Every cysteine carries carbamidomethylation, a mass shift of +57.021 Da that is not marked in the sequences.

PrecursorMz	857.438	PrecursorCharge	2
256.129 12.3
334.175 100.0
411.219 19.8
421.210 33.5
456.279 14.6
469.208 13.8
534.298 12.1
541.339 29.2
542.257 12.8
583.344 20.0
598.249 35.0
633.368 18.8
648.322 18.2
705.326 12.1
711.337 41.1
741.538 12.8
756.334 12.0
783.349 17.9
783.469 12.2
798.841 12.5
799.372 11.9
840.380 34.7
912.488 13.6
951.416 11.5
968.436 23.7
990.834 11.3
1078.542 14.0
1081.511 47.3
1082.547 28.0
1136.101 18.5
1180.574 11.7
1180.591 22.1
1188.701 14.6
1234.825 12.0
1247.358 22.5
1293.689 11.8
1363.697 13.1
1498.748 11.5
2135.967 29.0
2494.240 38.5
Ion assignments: internal SPA = 256.129, y3 = 334.175, y4 = 421.210, b5 = 469.208, y5 = 534.298, b6 = 598.249, y6 = 633.368, b7 = 711.337, b8 = 840.380, b9-NH3 = 951.416, b9 = 968.436, b10 = 1081.511, b11 = 1180.591, b12 = 1293.689, b13-NH3 = 1363.697
Peptide candidates: {"NADPAELEQIVLSPAF": "almost certain, 99%"}
Mods: none
Theoretical neutral mass: 1712.8621 Da
Matched intensity: 50%
Cleavages seen: 9 of 15
Organism: Homo sapiens
Observed mass: 1712.861 Da
Termini: one end was not made by the enzyme

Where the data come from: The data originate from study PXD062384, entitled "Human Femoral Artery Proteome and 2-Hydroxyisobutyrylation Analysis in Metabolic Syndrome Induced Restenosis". Species of origin: Homo sapiens. The study examines how metabolic syndrome relates to restenosis after stenting in peripheral arterial disease, profiling the proteome and lysine 2-hydroxyisobutyrylation (Khib) in human femoral artery tissue. Whole-proteome and Khib-modified peptide analyses were performed on restenotic vessels from patients with and without metabolic syndrome. Proteins were proteolysed with trypsin. MS used: timsTOF Pro. The software merged each recognised isotope cluster into one peak at charge 1.